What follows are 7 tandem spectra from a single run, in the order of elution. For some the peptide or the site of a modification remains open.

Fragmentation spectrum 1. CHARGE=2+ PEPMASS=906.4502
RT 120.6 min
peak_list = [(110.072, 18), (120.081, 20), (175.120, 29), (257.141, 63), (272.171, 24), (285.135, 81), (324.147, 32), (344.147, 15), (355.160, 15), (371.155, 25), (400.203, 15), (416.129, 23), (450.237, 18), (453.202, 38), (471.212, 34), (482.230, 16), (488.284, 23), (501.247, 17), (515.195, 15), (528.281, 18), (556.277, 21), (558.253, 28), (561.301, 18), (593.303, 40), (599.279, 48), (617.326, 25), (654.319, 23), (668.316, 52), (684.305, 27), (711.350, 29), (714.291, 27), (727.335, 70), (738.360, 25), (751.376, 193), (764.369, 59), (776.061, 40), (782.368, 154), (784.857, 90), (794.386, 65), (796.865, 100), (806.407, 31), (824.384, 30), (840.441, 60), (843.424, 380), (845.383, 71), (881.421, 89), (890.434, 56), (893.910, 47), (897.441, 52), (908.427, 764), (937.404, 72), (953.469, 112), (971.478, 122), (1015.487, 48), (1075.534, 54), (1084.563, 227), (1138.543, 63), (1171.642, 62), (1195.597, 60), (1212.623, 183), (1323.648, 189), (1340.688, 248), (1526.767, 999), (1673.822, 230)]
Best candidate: HFWQQLQPEEEALR as its M+1 isotope
Probability: 0.99
Formula: C82H119N23O24; Bond coverage: 10 of 13; Organism: Toxoplasma gondii; Precursor neutral mass: 1810.886 Da (M+1 peak)
Annotated peaks: 175.120 (y_1) | 488.284 (y_4) | 617.326 (y_5) | 843.424 (y_7) | 971.478 (y_8) | 1084.563 (y_9) | 1212.623 (y_10) | 1340.688 (y_11) | 1526.767 (y_12) | 1673.822 (y_13) | 285.135 (b_2) | 471.212 (b_3) | 599.279 (b_4) | 727.335 (b_5) | 953.469 (y_8-H2O) | 1195.597 (y_10-NH3) | 1323.648 (y_11-NH3) | 453.202 (b_3-H2O) | 257.141 (a_2) | 897.441 (parent-NH3 2+) | 355.160 (int. QPE) | 110.072 (imm(H)) | 120.081 (imm(F))

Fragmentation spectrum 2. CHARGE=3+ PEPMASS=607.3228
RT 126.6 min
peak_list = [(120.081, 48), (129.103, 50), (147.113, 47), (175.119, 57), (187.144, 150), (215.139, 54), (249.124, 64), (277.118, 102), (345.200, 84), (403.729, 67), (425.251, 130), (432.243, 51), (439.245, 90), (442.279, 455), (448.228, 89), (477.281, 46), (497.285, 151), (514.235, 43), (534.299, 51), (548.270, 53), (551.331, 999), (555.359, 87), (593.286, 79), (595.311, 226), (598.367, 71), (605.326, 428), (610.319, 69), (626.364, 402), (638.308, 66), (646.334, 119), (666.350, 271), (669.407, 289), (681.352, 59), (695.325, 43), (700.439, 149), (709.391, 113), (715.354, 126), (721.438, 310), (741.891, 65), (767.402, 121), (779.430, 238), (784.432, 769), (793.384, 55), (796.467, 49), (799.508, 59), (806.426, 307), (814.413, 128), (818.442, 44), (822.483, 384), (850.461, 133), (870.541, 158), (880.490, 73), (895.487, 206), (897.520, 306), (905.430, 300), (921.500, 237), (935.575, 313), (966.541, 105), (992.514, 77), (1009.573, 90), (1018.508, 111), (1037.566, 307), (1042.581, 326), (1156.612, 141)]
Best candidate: EGVLQHC(+57.02)VIN(+0.98)NLPLGR
Probability: 0.85
Formula: C78H130N24O24S; Bond coverage: 7 of 15; Organism: Toxoplasma gondii; Precursor neutral mass: 1818.947 Da
Annotated peaks: 175.119 (y_1) | 442.279 (y_4) | 555.359 (y_5) | 669.407 (y_6) | 784.432 (y_7) | 897.520 (y_8) | 1156.612 (y_10) | 425.251 (y_4-NH3) | 767.402 (y_7-NH3) | 880.490 (y_8-NH3) | 646.334 (b_6-H2O) | 905.430 (b_8-H2O) | 1018.508 (b_9-H2O) | 814.413 (b_15-H2O 2+)

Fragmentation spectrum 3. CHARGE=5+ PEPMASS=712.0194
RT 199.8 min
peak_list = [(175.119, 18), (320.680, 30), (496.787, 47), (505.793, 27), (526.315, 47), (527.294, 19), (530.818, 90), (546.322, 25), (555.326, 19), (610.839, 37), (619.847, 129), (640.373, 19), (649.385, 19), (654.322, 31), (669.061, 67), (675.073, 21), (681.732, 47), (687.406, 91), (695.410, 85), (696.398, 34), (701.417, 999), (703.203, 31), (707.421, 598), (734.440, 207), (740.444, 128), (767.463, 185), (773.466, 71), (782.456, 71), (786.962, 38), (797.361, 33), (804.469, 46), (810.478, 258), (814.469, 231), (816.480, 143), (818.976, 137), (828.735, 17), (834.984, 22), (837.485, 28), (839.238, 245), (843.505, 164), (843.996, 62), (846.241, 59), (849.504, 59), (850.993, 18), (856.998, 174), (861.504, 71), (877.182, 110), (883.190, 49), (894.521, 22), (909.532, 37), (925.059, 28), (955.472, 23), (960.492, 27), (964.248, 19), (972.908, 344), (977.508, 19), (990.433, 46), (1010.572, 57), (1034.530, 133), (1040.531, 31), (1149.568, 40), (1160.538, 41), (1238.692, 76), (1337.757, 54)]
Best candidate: LDLQKPSVPAIPPKKPRPPKTN(+0.98)SLSRPGALPPR as its M+2 isotope
Probability: 0.30
Other contenders: LDLQKPSVPAIPPKKPRPPKTNSLSRPGALPPR as its M+3 isotope [0.15]
Either deamidation, or the instrument picked a heavier isotope.
Precursor neutral mass: 3555.061 Da (M+2 peak)
Annotated peaks for the leading candidate: 175.119 (y_1) | 707.421 (y_7) | 695.410 (b_6) | 734.440 (b_14-NH3 2+) | 925.059 (b_17-NH3 2+)

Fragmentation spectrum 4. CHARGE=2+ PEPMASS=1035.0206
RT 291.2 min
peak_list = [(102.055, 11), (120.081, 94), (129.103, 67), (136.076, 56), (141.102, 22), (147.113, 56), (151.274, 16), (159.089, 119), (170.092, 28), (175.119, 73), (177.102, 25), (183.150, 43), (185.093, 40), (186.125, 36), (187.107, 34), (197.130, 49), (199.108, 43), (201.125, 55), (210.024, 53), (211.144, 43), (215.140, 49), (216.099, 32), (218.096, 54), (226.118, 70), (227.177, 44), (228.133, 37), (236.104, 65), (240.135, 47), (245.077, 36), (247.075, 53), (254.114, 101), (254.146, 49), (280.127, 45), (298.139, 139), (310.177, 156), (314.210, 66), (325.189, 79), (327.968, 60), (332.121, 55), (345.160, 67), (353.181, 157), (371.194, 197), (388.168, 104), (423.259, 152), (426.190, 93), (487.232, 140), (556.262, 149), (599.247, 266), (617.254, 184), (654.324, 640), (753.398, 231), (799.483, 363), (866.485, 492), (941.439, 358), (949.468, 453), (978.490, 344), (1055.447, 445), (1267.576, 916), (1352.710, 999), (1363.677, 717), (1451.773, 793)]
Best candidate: MDPSSVVGMQAVLVC(+57.02)ALYK as its M+1 isotope
Probability: 0.99
Formula: C90H150N22O27S3; Bond coverage: 9 of 18; Precursor neutral mass: 2068.027 Da (M+1 peak)
Annotated peaks: 147.113 (y_1) | 310.177 (y_2) | 423.259 (y_3) | 654.324 (y_5) | 753.398 (y_6) | 866.485 (y_7) | 1352.710 (y_12) | 1451.773 (y_13) | 247.075 (b_2) | 617.254 (b_6) | 129.103 (y_1-H2O) | 599.247 (b_6-H2O) | 345.160 (int. C(+57.02)AL) | 371.194 (int. PSSV) | 388.168 (int. GMQA) | 136.076 (imm(Y))

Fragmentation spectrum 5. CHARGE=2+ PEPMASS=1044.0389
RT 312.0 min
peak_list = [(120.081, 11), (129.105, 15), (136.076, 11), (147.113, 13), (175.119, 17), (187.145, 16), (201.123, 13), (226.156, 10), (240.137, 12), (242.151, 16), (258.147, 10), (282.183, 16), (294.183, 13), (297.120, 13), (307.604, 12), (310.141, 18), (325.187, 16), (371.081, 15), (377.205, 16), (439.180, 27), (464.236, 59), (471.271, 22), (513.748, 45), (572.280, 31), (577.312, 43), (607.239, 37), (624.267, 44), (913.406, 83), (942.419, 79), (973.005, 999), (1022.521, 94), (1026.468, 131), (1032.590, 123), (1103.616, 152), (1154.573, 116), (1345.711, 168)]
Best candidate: AAPPDENAFAALQTLLSTEK
Probability: 0.90
Formula: C92H147N23O32; Bond coverage: 9 of 19; Precursor neutral mass: 2086.063 Da
Annotated peaks: 147.113 (y_1) | 377.205 (y_3) | 464.236 (y_4) | 577.312 (y_5) | 1032.590 (y_9) | 1103.616 (y_10) | 973.005 (y_18 2+) | 240.137 (b_3) | 913.406 (b_9) | 258.147 (y_2-H2O) | 201.123 (int. LS) | 242.151 (int. LQ) | 310.141 (int. PPD) | 439.180 (int. PPDE) | 624.267 (int. PPDENA) | 120.081 (imm(F))

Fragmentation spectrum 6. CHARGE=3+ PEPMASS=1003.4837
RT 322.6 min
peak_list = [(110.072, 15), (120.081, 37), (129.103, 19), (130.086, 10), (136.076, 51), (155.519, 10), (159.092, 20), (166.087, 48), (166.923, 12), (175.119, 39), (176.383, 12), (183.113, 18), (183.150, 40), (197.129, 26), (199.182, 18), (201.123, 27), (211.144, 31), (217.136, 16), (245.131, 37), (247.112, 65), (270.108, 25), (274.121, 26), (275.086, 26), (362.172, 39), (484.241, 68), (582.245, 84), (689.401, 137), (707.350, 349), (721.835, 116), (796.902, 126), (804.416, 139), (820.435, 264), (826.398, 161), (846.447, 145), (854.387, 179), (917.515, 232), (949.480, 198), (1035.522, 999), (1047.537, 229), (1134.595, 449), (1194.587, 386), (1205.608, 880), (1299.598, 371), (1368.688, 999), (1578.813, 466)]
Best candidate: IC(+57.02)NAYDASYGVTNPIYAVSQLAQTTMR as its M+1 isotope
Probability: 0.80
Other contenders: IC(+57.02)NAYDASYGVTN(+0.98)PIYAVSQLAQTTMR [0.05]; IC(+57.02)N(+0.98)AYDASYGVTNPIYAVSQLAQTTMR [0.05]
Either deamidation, or the instrument picked a heavier isotope.
Organism: Toxoplasma gondii; Precursor neutral mass: 3007.429 Da (M+1 peak)
Annotated peaks for the leading candidate: 175.119 (y_1) | 707.350 (y_6) | 820.435 (y_7) | 1035.522 (y_9) | 1134.595 (y_10) | 1205.608 (y_11) | 1368.688 (y_12) | 1578.813 (y_14) | 274.121 (b_2) | 183.113 (int. VT-H2O) | 183.150 (int. PI-CO) | 201.123 (int. VT) | 211.144 (int. PI) | 136.076 (imm(Y))

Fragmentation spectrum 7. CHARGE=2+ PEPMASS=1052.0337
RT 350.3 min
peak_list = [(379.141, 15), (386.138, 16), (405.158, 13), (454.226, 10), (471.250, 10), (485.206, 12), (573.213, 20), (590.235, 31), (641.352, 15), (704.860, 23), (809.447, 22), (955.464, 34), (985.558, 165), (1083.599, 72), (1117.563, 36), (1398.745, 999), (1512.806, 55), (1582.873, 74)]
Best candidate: NPC(+57.02)FALPALETAVQEVWR as its M+2 isotope
Probability: 0.60
Precursor neutral mass: 2102.053 Da (M+2 peak)
Annotated peaks: 1117.563 (y_9) | 1398.745 (y_12) | 1582.873 (y_14) | 590.235 (b_5) | 573.213 (b_5-NH3) | 379.141 (int. C(+57.02)FA) | 405.158 (int. PC(+57.02)F)

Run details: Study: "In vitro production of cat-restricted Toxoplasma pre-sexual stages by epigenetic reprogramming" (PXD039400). The study covers Homo sapiens and Toxoplasma gondii RH. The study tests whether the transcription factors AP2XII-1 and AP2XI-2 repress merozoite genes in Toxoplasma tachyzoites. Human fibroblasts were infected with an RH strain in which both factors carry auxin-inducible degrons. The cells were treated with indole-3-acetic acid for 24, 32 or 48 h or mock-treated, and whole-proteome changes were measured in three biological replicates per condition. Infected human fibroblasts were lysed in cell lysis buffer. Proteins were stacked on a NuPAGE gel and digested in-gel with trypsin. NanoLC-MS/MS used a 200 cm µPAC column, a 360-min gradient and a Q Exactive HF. Conditions of this sample: strain: RH AP2XII-1 mAID / AP2XI-2 mAID; material: infected human foreskin fibroblast cells; genotype: AP2XII-1 and AP2XI-2 conditional double knockdown (auxin-inducible degron); treatment: indole-3-acetic acid (AP2 depletion); time: 48 h; medium: DMEM with 10% fetal bovine serum. The proteins were cleaved with trypsin. The peptides were measured on Q Exactive HF.